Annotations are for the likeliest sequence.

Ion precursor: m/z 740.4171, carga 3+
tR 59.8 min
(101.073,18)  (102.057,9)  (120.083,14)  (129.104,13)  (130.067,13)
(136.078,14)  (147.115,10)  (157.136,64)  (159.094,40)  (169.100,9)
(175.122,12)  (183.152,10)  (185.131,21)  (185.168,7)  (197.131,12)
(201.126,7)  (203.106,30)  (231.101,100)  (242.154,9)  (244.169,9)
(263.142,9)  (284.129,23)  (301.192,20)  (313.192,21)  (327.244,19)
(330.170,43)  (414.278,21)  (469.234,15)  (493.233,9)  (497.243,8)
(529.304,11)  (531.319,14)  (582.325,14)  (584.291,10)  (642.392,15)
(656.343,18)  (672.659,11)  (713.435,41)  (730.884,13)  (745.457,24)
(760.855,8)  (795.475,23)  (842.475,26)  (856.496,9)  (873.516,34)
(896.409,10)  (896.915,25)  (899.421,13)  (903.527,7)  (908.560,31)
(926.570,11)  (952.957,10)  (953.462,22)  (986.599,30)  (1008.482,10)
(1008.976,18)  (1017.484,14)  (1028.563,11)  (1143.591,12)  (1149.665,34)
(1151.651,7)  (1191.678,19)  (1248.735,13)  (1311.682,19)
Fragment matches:
102.057 → imm(E)
129.104 → y1-18
147.115 → y1
159.094 → imm(W)
244.169 → y2
284.129 → internal-PAD
301.192 → y3
327.244 → b3
414.278 → y4
469.234 → internal-PIT(fo)E
529.304 → y5
582.325 → internal-PIT(fo)EI
642.392 → y6
656.343 → y12^2
713.435 → y7
795.475 → b7
842.475 → y8
908.560 → b8
1028.563 → y9
1143.591 → y10
1191.678 → b11
1311.682 → y12
Call: KVVPIT(fo)EIPADWEALDIGPK (prob. 85%)
Modified residues: formylation on T6; Error: +18.4 ppm; Matched intensity: 35%; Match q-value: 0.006; Protein match: Phosphoglycerate kinase (pgk, A0A1D2KJJ8); Position in protein: 279-298; Order not fixed by the main ion series: K1-V3, P4-E7, P9-A10

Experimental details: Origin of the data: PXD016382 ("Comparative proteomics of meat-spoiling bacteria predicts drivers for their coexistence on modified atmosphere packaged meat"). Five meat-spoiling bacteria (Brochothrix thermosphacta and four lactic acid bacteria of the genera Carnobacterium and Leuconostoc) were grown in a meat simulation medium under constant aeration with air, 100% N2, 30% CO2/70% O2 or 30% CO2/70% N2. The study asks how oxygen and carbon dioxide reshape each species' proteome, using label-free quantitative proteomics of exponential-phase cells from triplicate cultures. The sample: material: bacterial cells; medium: meat simulation medium; time: exponential growth phase. Enzyme: trypsin. Instrument: Q Exactive HF-X; fragmentation: HCD.